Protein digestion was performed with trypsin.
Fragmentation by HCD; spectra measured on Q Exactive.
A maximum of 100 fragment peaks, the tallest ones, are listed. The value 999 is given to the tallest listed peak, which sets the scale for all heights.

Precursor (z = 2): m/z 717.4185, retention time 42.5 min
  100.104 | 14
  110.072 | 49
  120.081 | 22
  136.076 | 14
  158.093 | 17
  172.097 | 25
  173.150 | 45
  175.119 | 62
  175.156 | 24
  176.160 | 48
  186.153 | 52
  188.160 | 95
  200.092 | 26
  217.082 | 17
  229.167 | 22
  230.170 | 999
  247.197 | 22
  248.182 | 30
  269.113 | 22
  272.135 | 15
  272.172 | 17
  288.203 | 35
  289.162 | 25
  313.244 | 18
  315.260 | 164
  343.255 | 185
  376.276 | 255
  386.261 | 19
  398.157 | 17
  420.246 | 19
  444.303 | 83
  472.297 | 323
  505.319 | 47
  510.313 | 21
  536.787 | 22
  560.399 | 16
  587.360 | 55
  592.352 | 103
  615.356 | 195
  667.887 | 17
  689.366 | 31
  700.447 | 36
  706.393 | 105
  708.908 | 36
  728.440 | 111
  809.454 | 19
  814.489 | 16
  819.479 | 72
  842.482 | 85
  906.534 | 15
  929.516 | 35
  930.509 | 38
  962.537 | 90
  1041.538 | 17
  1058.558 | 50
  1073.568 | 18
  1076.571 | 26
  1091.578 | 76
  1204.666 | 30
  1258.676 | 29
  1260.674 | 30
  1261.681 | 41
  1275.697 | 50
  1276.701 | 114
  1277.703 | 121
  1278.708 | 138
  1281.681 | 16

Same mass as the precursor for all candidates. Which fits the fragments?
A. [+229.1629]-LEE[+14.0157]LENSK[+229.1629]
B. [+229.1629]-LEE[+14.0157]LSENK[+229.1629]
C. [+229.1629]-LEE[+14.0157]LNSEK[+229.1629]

C, that is, [+229.1629]-LEE[+14.0157]LNSEK[+229.1629].

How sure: 0.90
Fragment ions: internal-SE = 217.082 | tag ion = 230.170 | a1 = 315.260 | b1 = 343.255 | y1 = 376.276 | a2 = 444.303 | b2 = 472.297 | y2 = 505.319 | a3 = 587.360 | y3 = 592.352 | b3 = 615.356 | y4-NH3 = 689.366 | a4 = 700.447 | y4 = 706.393 | prec-NH3++ = 708.908 | b4 = 728.440 | a5 = 814.489 | y5 = 819.479 | b5 = 842.482 | b6 = 929.516 | y6 = 962.537 | b7-NH3 = 1041.538 | b7 = 1058.558 | y7-H2O = 1073.568 | y7 = 1091.578